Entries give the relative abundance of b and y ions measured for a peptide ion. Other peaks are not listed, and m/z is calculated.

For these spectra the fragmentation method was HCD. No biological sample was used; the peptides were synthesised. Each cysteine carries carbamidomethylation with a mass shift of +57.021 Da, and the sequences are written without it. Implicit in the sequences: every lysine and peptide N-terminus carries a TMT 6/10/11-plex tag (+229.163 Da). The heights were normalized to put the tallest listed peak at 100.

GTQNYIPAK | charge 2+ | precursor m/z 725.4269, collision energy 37
x: 287.192; rel: 8; label: b1
x: 376.276; rel: 32; label: y1
x: 388.239; rel: 12; label: b2
x: 447.313; rel: 7; label: y2
x: 516.298; rel: 15; label: b3
x: 544.366; rel: 100; label: y3
x: 630.341; rel: 40; label: b4
x: 657.450; rel: 14; label: y4
x: 793.404; rel: 61; label: b5
x: 906.488; rel: 40; label: b6

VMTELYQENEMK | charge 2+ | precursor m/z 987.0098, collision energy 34
x: 329.239; rel: 66; label: b1
x: 376.276; rel: 89; label: y1
x: 460.279; rel: 46; label: b2
x: 507.316; rel: 47; label: y2
x: 561.327; rel: 19; label: b3
x: 636.359; rel: 25; label: y3
x: 690.369; rel: 100; label: b4
x: 750.402; rel: 34; label: y4
x: 803.453; rel: 57; label: b5
x: 879.444; rel: 32; label: y5
x: 966.517; rel: 32; label: b6
x: 1007.503; rel: 32; label: y6
x: 1094.575; rel: 21; label: b7
x: 1170.566; rel: 44; label: y7
x: 1223.618; rel: 17; label: b8
x: 1412.693; rel: 17; label: y9

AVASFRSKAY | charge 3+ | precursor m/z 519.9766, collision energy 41
x: 182.081; rel: 19; label: y1
x: 253.118; rel: 6; label: y2
x: 301.207; rel: 48; label: b1
x: 400.276; rel: 60; label: b2
x: 431.261; rel: 16; label: b6^2
x: 471.313; rel: 77; label: b3
x: 544.309; rel: 7; label: y7^2
x: 558.345; rel: 100; label: b4
x: 579.827; rel: 11; label: y8^2
x: 610.376; rel: 34; label: y3
x: 629.361; rel: 18; label: y9^2
x: 697.408; rel: 60; label: y4
x: 705.413; rel: 16; label: b5
x: 948.546; rel: 22; label: b7
x: 1158.647; rel: 8; label: y8

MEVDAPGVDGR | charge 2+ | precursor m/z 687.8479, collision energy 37
x: 175.119; rel: 13; label: y1
x: 232.140; rel: 100; label: y2
x: 347.167; rel: 5; label: y3
x: 361.211; rel: 14; label: b1
x: 443.225; rel: 2; label: y9^2
x: 490.253; rel: 27; label: b2
x: 503.257; rel: 4; label: y5
x: 589.322; rel: 11; label: b3
x: 600.310; rel: 13; label: y6
x: 671.347; rel: 77; label: y7
x: 704.349; rel: 84; label: b4
x: 775.386; rel: 33; label: b5
x: 786.374; rel: 7; label: y8
x: 872.439; rel: 2; label: b6
x: 885.442; rel: 10; label: y9
x: 929.460; rel: 14; label: b7
x: 1014.485; rel: 9; label: y10
x: 1028.528; rel: 5; label: b8
x: 1143.555; rel: 17; label: b9

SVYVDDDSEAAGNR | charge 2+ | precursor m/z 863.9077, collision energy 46
x: 175.119; rel: 50; label: y1
x: 289.162; rel: 5; label: y2
x: 317.202; rel: 100; label: b1
x: 346.183; rel: 9; label: y3
x: 416.271; rel: 57; label: b2
x: 417.220; rel: 11; label: y4
x: 488.258; rel: 36; label: y5
x: 579.334; rel: 59; label: b3
x: 617.300; rel: 5; label: y6
x: 678.402; rel: 18; label: b4
x: 704.332; rel: 42; label: y7
x: 793.429; rel: 16; label: b5
x: 819.359; rel: 17; label: y8
x: 908.456; rel: 10; label: b6
x: 934.386; rel: 10; label: y9
x: 1023.483; rel: 15; label: b7
x: 1049.413; rel: 3; label: y10
x: 1110.515; rel: 4; label: b8
x: 1148.481; rel: 2; label: y11
x: 1239.558; rel: 2; label: b9
x: 1311.545; rel: 2; label: y12